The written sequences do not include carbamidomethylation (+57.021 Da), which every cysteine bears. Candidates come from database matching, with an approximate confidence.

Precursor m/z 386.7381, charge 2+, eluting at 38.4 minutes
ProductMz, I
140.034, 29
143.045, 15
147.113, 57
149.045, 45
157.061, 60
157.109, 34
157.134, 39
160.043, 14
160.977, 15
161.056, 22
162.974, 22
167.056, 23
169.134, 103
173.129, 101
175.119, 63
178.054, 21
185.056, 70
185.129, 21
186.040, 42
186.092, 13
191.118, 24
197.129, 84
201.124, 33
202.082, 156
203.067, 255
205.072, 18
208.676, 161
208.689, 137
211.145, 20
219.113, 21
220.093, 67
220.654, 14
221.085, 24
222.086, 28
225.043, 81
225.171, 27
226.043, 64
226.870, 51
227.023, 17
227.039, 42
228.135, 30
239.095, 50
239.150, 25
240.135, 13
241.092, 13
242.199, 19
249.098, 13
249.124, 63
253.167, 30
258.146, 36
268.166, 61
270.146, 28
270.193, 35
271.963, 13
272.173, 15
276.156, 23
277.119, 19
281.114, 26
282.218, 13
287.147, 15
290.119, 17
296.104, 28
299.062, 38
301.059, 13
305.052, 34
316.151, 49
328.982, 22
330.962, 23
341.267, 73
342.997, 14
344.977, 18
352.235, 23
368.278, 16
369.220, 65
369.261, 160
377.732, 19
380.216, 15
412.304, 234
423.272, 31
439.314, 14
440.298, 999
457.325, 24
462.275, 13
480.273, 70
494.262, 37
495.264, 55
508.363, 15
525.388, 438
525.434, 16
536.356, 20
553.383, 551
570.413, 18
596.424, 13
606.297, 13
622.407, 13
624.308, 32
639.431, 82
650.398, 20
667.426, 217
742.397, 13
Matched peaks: [(440.298, "b4"), (553.383, "b5"), (525.388, "a5"), (203.067, "y2-NH3"), (412.304, "a4"), (667.426, "b6"), (369.261, "b3"), (202.082, "y2-H2O"), (639.431, "a6"), (341.267, "a3"), (220.093, "y2"), (316.151, "y3-NH3"), (157.134, "int(AL-CO)"), (270.193, "b2"), (423.272, "b4-NH3"), (228.135, "int(LN)"), (253.167, "b2-NH3"), (352.235, "b3-NH3"), (185.129, "int(AL)"), (536.356, "b5-NH3"), (650.398, "b6-NH3"), (377.732, "p-H2O++"), (242.199, "a2"), (220.654, "b4++")]
Sequence: RLVALNS
Est. probability: 95%
Lower-ranked matches: none
Elemental formula: C33H61N11O10; Calculated mass: 771.4603 Da; Precursor mass error: +1.8 ppm; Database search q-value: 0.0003; Protein's organism: Mus musculus; Observed mass: 771.462 Da; Peptide ends: one end was not made by the enzyme; Order not fixed by the main ion series: R1-L2

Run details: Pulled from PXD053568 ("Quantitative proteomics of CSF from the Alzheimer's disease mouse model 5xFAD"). Taxonomy: Mus musculus. Recorded for this sample: material: cerebrospinal fluid. The protease used was trypsin. Spectra were recorded on Q Exactive HF using HCD fragmentation.